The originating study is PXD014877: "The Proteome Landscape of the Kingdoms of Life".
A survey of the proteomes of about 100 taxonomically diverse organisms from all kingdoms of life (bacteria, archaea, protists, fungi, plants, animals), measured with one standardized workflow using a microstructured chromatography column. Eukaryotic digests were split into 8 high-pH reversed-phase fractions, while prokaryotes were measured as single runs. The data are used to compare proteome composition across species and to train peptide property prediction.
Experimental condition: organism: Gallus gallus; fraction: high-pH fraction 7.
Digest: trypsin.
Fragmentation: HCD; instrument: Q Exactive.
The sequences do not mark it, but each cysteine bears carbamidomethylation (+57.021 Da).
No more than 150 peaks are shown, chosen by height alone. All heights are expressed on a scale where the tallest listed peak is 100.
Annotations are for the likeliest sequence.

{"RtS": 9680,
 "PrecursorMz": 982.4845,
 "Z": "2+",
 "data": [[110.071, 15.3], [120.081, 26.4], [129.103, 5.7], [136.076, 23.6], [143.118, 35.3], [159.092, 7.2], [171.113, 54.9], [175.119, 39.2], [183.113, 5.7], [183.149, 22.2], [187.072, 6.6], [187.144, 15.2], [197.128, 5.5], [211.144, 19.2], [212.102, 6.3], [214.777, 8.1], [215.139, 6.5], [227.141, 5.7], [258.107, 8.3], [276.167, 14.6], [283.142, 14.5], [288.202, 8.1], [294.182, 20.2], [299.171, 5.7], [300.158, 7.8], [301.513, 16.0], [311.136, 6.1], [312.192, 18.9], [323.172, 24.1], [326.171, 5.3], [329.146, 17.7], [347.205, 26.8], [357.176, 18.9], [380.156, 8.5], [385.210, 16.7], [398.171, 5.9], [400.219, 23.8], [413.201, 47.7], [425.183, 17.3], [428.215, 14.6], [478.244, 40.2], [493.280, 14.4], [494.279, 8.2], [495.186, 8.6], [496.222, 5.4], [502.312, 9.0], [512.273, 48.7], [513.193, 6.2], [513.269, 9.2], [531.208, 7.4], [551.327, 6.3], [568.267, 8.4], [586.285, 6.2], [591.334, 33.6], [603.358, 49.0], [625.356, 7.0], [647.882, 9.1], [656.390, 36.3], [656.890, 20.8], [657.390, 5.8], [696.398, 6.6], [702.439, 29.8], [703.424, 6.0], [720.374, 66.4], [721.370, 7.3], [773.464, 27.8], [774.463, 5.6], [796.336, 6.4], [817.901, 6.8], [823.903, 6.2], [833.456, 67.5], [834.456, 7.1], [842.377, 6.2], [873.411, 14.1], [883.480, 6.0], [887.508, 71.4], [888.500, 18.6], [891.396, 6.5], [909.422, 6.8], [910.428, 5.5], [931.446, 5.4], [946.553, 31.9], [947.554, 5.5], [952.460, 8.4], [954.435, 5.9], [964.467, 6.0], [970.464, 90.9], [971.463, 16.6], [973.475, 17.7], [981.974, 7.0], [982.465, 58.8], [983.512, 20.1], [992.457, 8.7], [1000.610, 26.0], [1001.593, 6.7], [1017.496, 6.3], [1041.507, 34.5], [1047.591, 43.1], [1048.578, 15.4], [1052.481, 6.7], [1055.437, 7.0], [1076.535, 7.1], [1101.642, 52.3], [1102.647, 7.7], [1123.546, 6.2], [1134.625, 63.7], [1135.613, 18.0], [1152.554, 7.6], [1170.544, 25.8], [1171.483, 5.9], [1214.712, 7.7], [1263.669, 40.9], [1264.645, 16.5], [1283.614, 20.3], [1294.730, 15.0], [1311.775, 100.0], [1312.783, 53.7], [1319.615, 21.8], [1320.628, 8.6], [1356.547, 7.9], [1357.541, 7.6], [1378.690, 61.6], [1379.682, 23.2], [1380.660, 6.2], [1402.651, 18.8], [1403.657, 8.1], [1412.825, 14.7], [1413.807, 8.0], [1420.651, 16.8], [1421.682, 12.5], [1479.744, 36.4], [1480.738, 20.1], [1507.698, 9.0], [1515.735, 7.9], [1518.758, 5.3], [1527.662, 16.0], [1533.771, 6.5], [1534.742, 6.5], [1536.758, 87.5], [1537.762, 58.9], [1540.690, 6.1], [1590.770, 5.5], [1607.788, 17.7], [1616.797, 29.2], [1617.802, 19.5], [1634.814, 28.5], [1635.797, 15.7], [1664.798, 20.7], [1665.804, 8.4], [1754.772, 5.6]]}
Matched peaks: 175.119 is y1 | 276.167 is y2 | 347.205 is y3 | 478.244 is y4 | 591.334 is y5 | 720.374 is y6 | 833.456 is y7 | 946.553 is y8 | 1047.591 is y9 | 1134.625 is y10 | 1263.669 is y11 | 1378.690 is y12 | 1479.744 is y13 | 1536.758 is y14 | 1607.788 is y15 | 1664.798 is y16 | 171.113 is b2 | 300.158 is b3 | 357.176 is b4 | 428.215 is b5 | 586.285 is b7 | 1518.758 is y14-H2O | 1590.770 is y15-NH3 | 823.903 is y16-H2O(2+) | 568.267 is b7-H2O | 143.118 is a2 | 400.219 is a5 | 973.475 is parent-H2O(2+) | 258.107 is int. EGA | 834.456 is y7 isotope | 947.554 is y8 isotope | 1379.682 is y12 isotope | 1480.738 is y13 isotope | 1537.762 is y14 isotope | 1665.804 is y16 isotope
Matches: {"AVEGAGTDESTLIEIMATR": 0.98}
PTMs: none; Cleavages seen: 17 of 18